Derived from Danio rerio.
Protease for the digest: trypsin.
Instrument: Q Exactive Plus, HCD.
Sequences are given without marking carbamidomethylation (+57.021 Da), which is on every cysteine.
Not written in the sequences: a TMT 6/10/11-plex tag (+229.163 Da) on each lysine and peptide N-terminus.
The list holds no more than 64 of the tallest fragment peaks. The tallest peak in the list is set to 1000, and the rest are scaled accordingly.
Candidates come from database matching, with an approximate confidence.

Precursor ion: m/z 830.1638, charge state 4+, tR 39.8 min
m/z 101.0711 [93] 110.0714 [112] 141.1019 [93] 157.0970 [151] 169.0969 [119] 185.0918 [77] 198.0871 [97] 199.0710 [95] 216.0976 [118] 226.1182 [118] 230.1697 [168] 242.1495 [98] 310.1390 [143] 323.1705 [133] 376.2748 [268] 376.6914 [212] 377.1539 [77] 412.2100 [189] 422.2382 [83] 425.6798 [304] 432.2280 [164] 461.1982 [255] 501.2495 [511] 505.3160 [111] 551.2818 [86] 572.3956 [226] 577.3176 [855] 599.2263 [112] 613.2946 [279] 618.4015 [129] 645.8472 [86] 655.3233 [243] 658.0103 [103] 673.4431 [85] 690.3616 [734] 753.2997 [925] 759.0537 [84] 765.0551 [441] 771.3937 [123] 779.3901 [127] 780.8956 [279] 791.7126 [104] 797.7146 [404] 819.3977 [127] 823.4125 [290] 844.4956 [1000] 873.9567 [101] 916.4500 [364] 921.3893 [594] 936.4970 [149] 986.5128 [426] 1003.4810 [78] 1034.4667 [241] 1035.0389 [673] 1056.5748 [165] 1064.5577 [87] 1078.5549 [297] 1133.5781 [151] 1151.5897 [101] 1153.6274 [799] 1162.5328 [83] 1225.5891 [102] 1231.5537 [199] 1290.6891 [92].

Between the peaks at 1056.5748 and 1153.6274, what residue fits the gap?
The separation is 97.0526, consistent with proline (P) at residue mass 97.0528.

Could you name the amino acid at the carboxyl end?
Lysine [K].

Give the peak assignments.
ion	m/z
y1 +K	376.27
y2 +E	505.32
y3 +L	618.40
y5 +PE	844.50
y7 +PD	1056.57
y8 +P	1153.63
y8²⁺	577.32
y9 +H	1290.69
y9²⁺	645.85
y13²⁺	873.96
y15²⁺ +PQ	986.51
y15³⁺	658.01
y16²⁺ +P	1035.04
y16³⁺	690.36
y17²⁺ +S	1078.55
b2 +SD	432.23
b3 +S(ph)	599.23
b5 +PG	753.30
b7 +PA	921.39
b8 +I	1034.47
b9 +Q	1162.53
y18-H2O²⁺	1133.58
b3-H3PO4	501.25
b5-H3PO4	655.32
b7-H3PO4	823.41
b8-H3PO4	936.50
b9-H3PO4	1064.56
b10-H3PO4	1151.59
b10-H2O	1231.55
internal PA-CO	141.10
internal SP-CO	157.10
internal PA	169.10
internal SP	185.09
internal QS-H2O	198.09
internal QS	216.10
internal PQ	226.12
internal IQ	242.15
internal PPD	310.14
internal PPQ	323.17
internal PPQV	422.24
internal PPQVE	551.28
Imm-Q	101.07
Imm-H	110.07
whole tag	230.17

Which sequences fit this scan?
{"SDS(ph)PGPAIQSPPQVEVEHPPDPELEK": 0.98}

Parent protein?
N(6)-adenosine-methyltransferase subunit METTL3 (mettl3, F1R777), residues 46 to 71.

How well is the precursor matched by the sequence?
Error in ppm: -0.3 (calculated m/z 830.1640).

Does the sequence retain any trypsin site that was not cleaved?
The peptide contains none.